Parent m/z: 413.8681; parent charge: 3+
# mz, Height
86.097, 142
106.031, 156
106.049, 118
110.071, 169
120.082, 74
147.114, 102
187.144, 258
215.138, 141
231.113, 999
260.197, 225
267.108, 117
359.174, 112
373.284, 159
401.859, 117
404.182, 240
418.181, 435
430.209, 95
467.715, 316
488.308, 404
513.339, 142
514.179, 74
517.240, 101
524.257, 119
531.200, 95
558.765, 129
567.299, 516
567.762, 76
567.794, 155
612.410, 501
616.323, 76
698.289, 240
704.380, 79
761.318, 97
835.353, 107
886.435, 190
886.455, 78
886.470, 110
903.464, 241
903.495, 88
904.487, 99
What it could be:
1) HETWSGHVISS (0.90)
Modifications: none
Theoretical neutral mass: 1238.5680 Da
Precursor error: +11.7 ppm
Explained intensity: 26%
Backbone bonds with an ion: 6 of 10
Source protein: Calcium-regulated heat-stable protein 1 (CARHSP1, Q9Y2V2)
Residues: 137-147
Species: Homo sapiens
Stretches of unproven order: H1-E2, T3-G6
Ion assignments:
L/I immonium	86.10
y(1)	106.05
H immonium	110.07
b(2)	267.11
b(7) 2+	418.18
b(8) 2+	467.72
b(9) 2+	524.26
b(10)-H2O 2+	558.77
b(10) 2+	567.76
b(6)	698.29
b(7)	835.35

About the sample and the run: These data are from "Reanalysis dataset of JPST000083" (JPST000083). The material is from Homo sapiens. The sample: strain: 414C2 induced pluripotent stem cell line; material: cells. The enzyme used for digestion was trypsin. MS/MS acquired on TripleTOF 5600.